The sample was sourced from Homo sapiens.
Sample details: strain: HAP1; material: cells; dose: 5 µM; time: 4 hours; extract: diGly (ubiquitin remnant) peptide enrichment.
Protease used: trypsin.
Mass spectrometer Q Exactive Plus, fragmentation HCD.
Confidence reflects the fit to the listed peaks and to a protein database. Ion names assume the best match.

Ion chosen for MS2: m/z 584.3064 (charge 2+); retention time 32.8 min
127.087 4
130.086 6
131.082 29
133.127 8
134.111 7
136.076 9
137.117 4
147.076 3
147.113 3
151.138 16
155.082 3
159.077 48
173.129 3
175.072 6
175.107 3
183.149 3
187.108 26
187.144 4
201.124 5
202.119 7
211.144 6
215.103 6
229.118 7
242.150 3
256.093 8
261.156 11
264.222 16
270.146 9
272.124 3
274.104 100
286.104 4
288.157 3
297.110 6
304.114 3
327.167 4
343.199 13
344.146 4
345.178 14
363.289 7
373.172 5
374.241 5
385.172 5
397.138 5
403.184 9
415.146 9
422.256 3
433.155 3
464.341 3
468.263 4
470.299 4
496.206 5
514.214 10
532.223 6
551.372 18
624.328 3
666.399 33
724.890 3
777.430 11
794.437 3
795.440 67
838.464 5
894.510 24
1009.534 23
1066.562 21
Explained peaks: 131.082: a2, 133.127: y1-H2O, 134.111: y1-NH3, 151.138: y1, 159.077: b2, 173.129: internal TV-CO, 187.108: internal DV-CO, 201.124: internal TV, 215.103: internal DV, 229.118: internal VE, 256.093: b3-H2O, 264.222: y2, 270.146: internal STV-H2O, 272.124: internal GDV, 274.104: b3, 286.104: internal DST-H2O, 288.157: internal STV, 304.114: internal DST, 344.146: internal DVE, 345.178: a4, 363.289: y3, 373.172: b4, 403.184: internal DSTV, 433.155: internal EDST, 464.341: y4, 551.372: y5, 666.399: y6, 777.430: y7-H2O, 795.440: y7, 894.510: y8, 1009.534: y9, 1066.562: y10
Best hit: TGDVEDSTVLK[Label:2H(4)] [very high]
PTMs: a SILAC label on K11 | Formula: C48H78[2H]4N12O21 | Calculated monoisotopic mass: 1166.5969 Da | Precursor error: +1.2 ppm | Bonds covered: 10 of 10 | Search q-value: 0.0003 | Source protein: FAS-associated factor 1 (FAF1, Q9UNN5) | Location: 147-157 | Taxon: Homo sapiens | Neutral mass: 1166.598 Da | Order taken from the database: none